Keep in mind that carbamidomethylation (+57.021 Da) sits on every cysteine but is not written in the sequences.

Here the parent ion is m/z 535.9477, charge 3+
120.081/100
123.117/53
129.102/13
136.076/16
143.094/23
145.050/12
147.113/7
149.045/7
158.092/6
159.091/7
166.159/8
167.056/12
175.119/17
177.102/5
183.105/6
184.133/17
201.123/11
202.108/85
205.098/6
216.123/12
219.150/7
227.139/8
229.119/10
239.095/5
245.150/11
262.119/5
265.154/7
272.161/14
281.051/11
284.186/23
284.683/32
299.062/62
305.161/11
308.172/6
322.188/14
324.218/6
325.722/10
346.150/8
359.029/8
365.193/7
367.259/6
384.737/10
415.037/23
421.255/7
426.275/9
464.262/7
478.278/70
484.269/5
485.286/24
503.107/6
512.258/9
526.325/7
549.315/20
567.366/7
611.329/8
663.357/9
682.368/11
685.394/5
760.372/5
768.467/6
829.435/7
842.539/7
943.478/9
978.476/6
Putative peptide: FGGLHVAFNNAGVFR (high, 99%)
Elemental formula: C75H108N22O18
Intensity explained: 35%
Backbone bonds with an ion: 12 of 14
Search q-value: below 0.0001
Protein: Short-chain dehydrogenase/reductase SDR (Esi_0060_0069, D8LQS3)
Organism: Ectocarpus siliculosus
Observed mass: 1604.821 Da
Stretches of unproven order: F1-G2, L4-H5
Peaks accounted for: 120.081: immonium F; 158.092: y1-NH3; 175.119: y1; 177.102: a2; 205.098: b2; 262.119: b3; 305.161: y2-NH3; 308.172: internal-GLH; 322.188: y2; 365.193: internal-GGLH; 421.255: y3; 478.278: y4; 484.269: a5; 512.258: b5; 549.315: y5; 611.329: b6; 663.357: y6; 682.368: b7; 760.372: y7-NH3; 829.435: b8; 943.478: b9; 978.476: y9-NH3

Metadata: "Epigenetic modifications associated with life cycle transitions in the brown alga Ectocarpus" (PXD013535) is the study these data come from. Organism of origin: Ectocarpus siliculosus. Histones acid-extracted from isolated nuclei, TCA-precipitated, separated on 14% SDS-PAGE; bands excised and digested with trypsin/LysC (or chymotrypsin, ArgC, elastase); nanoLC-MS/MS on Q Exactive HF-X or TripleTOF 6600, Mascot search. The sample: strain: Ec32; material: histones from isolated nuclei; extract: acid-extracted histones, SDS-PAGE gel band, protease digest. Digestion protease: trypsin. Data were collected with HCD fragmentation on Q Exactive HF-X.